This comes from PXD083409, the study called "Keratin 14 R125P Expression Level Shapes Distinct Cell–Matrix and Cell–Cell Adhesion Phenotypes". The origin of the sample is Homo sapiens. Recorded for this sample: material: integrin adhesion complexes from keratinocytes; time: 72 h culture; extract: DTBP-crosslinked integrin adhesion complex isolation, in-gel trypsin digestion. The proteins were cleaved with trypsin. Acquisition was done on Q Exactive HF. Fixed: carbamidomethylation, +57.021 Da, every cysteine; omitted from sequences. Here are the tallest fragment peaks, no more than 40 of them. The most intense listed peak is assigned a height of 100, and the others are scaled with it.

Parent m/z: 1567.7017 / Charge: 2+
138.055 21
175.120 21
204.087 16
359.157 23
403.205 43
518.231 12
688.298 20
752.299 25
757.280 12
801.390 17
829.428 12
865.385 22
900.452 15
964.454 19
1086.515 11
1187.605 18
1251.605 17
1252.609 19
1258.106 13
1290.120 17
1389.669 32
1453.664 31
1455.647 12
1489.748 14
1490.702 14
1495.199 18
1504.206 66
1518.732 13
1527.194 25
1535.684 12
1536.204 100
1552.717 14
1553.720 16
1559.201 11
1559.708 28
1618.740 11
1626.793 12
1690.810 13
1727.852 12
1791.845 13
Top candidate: M[+15.9949]FFDAELSQMQTHVSDTSVVLSM[+15.9949]DNNR, 0.85; MFFDAELSQM[+15.9949]QTHVSDTSVVLSM[+15.9949]DNNR, 0.05
Same sequence; the site is what is uncertain.
Formula: C130H204N36O48S3 | Calculated mass: 3133.3791 Da | Intensity explained: 48% | Bonds covered: 10 of 26 | From protein: Keratin, type II cytoskeletal 5 (KRT5, P13647) | Organism: Homo sapiens | Precursor neutral mass: 3133.389 Da | Residues whose order the peaks leave open: M1-E6, L7-H13, S15-D16, T17-V19, S22-M23
Labelled peaks under the best match:
m/z 175.12: y1
m/z 403.21: y3
m/z 518.23: y4
m/z 688.30: y6-CH4SO
m/z 752.30: y6
m/z 757.28: b6
m/z 801.39: y7-CH4SO
m/z 865.39: y7
m/z 900.45: y8-CH4SO
m/z 964.45: y8
m/z 1187.61: y11-CH4SO
m/z 1251.61: y11
m/z 1252.61: y11+i
m/z 1389.67: y13-CH4SO
m/z 1453.66: y13
m/z 1535.68: y14-NH3
m/z 1552.72: y14
m/z 1553.72: y14+i
m/z 1559.20: p-NH3(2+)
m/z 1559.71: p-NH3(2+)+i